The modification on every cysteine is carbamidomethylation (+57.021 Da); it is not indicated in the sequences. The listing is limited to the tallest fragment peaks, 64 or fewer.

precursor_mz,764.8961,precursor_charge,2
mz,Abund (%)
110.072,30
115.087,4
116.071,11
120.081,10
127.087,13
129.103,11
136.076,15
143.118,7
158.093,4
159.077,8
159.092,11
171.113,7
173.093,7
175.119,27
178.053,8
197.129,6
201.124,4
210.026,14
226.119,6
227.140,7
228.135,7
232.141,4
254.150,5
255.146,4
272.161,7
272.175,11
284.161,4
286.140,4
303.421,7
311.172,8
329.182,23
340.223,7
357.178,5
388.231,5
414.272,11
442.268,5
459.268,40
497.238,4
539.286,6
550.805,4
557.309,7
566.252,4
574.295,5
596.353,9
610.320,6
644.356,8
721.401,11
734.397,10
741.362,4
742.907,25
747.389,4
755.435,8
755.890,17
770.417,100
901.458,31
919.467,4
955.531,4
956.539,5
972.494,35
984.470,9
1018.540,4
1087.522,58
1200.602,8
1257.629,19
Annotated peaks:
- y1, 175.12
- y2, 232.14
- y4, 388.23
- y5, 459.27
- y6, 574.30
- y8, 770.42
- y9, 901.46
- y10, 972.49
- y11, 1087.52
- y12, 1200.60
- y13, 1257.63
- b2, 159.08
- b3, 272.16
- b4, 329.18
- b5, 442.27
- y1-NH3, 158.09
- b3-H2O, 254.15
- b4-H2O, 311.17
- b6-H2O, 539.29
- b7-H2O, 610.32
- b8-H2O, 741.36
- a5, 414.27
- precursor-H2O^2+, 755.89
- int. GL-CO, 143.12
- int. GL, 171.11
- int. PV, 197.13
- int. GLG, 228.14
- int. GID, 286.14
- int. GIDA, 357.18
What it could be:
- TGLGIDAMPVDAGVGR	confident
PTMs: none
Elemental formula: C64H109N19O22S
Calculated monoisotopic mass: 1527.7715 Da
Share of listed intensity explained: 61%
Bonds covered: 12 of 15
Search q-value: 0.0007
Residues the ladder does not order: T1-G2, P9-V10, G13-V14

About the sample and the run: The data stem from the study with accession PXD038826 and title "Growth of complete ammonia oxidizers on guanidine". Taxon: Candidatus Nitrospira inopinata. The proteins underwent trypsin digestion. Fragmentation: HCD; instrument: Q Exactive HF.